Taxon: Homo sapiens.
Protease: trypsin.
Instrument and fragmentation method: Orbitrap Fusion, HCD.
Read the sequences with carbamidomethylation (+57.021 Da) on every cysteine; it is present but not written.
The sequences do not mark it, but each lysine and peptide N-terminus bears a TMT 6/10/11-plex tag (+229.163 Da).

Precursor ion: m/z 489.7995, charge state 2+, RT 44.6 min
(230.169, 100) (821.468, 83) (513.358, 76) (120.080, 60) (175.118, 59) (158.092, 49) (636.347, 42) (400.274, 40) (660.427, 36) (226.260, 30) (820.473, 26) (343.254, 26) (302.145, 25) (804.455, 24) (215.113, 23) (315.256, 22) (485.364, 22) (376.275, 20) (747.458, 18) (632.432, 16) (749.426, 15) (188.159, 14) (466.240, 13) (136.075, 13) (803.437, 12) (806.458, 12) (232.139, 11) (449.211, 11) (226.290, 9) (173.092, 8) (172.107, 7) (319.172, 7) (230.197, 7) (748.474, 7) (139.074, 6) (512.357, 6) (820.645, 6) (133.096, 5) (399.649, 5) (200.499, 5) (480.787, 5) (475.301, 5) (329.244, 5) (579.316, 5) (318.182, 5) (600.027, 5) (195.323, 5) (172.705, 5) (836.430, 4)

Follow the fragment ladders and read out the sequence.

The precursor's neutral mass is 977.584 Da, given m/z 489.7995 and charge 2+.

y ladder as read from the C-terminus, with water plus a proton (19.018) as the base:
y1 175.118: +156.100 = R
y2 232.139: +57.021 = G
y3 319.172: +87.033 = S
y4 466.240: +147.068 = F
y6 636.347: +170.107 = possibly A + V, or G + L/I (order not shown)
What is left from the last y ion to MH+: 342.24 = L/I with the terminal +229.16

b ladder (N-terminus first), start = proton (1.007):
b1 343.254: +342.247 = L/I with the terminal +229.16
b2 400.274: +57.020 = G
b3 513.358: +113.084 = L/I
b4 660.427: +147.069 = F
b5 747.458: +87.031 = S
The gap from the last b ion to the whole peptide (MH+, less water) is 213.12, which corresponds to possibly G + R, or N + V (order not shown)

The peptide matched here is LGLFSGR; its mass is calculated as 977.586 Da. Telling L from I takes more than these masses.

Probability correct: 0.99
Ion assignments: 120.080 -> imm F | 158.092 -> y(1)-NH3 | 175.118 -> y(1) | 215.113 -> y(2)-NH3 | 230.169 -> intact tag | 232.139 -> y(2) | 302.145 -> y(3)-NH3 | 315.256 -> a(1) | 318.182 -> internal GLF | 319.172 -> y(3) | 343.254 -> b(1) | 400.274 -> b(2) | 449.211 -> y(4)-NH3 | 466.240 -> y(4) | 485.364 -> a(3) | 513.358 -> b(3) | 632.432 -> a(4) | 636.347 -> y(6) | 660.427 -> b(4) | 747.458 -> b(5)